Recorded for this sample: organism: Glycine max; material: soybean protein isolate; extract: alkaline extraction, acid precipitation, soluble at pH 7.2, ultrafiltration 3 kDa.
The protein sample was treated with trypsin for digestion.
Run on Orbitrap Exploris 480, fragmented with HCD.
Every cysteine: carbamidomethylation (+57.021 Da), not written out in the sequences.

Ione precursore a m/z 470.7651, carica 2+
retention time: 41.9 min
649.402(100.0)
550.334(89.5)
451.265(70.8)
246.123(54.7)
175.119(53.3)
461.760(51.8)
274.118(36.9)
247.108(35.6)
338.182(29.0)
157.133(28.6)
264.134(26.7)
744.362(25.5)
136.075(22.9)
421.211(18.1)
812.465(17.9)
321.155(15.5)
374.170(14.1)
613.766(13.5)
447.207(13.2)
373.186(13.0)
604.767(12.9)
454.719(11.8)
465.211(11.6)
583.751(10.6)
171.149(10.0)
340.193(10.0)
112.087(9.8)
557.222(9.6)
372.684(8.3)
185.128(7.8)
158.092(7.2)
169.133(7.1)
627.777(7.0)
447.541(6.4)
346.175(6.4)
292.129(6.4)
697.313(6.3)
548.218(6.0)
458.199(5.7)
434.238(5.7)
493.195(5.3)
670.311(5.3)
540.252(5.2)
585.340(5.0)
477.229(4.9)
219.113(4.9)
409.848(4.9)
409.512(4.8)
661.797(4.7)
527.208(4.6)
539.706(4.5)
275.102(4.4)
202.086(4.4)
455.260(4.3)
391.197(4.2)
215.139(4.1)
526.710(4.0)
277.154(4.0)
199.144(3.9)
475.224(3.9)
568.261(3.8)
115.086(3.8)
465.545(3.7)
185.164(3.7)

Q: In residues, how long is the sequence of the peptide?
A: It contains 7 residues.

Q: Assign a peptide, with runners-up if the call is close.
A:
- QYVVLYR	very strong, 99%

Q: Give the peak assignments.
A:
175.119  y1
338.182  y2
451.265  y3
550.334  y4
649.402  y5
812.465  y6
292.129  b2
391.197  b3
158.092  y1-NH3
321.155  y2-NH3
434.238  y3-NH3
274.118  b2-H2O
275.102  b2-NH3
373.186  b3-H2O
374.170  b3-NH3
585.340  b5-H2O
264.134  a2
461.760  parent-H2O++
171.149  internal VV-CO
199.144  internal VV
277.154  internal LY
112.087  imm R-NH3
136.075  imm Y

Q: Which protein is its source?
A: Glycinin G5 (GY5, P04347, Glycine max), residues 394 to 400 (other genes whose proteins hold it: 1).

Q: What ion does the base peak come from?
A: mz=649.402; ion=y5; description=the last 5 residues (VVLYR), charge 1+

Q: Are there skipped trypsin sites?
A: None were missed.

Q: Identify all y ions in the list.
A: y1, y2, y3, y4, y5 and y6.